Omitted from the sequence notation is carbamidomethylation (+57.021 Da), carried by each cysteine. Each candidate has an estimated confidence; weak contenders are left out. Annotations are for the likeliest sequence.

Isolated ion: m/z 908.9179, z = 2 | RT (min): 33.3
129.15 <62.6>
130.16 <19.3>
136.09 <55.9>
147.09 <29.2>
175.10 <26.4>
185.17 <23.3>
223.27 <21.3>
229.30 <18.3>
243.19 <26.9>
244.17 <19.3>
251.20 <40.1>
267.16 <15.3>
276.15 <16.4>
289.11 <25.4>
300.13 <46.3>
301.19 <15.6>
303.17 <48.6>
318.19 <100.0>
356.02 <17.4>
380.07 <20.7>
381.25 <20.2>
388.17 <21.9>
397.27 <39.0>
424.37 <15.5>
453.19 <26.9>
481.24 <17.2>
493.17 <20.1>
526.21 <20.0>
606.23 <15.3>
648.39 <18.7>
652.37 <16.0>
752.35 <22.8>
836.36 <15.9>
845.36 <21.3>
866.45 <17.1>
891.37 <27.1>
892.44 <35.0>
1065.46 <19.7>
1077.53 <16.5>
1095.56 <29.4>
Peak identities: y1 147.09, y3 397.27, y4 526.21, y6 752.35, y7 866.45, y9 1095.56, b3 318.19, b4 481.24, b7 836.36, b9 1065.46, y1-H2O 129.15, y2-NH3 243.19, y9-H2O 1077.53, b2-H2O 185.17, b3-H2O 300.13, a2 175.10, a4 453.19, immonium Y 136.09
Putative IDs:
  DSDYLKNDNPEEHLK: 99%
Calculated monoisotopic mass: 1815.8275 Da
Error: -3.5 ppm
Backbone bonds with an ion: 9 of 14
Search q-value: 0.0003
Source protein: Transport and Golgi organization protein 1 homolog (MIA3, Q5JRA6)
Taxon: Homo sapiens
Measured neutral mass: 1815.821 Da

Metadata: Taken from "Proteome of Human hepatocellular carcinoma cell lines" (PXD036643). Origin (species): Homo sapiens. The protein sample was treated with trypsin for digestion. Note that the data were acquired on Q Exactive HF with HCD fragmentation. MS2 resolution: low (0.5 m/z tolerance).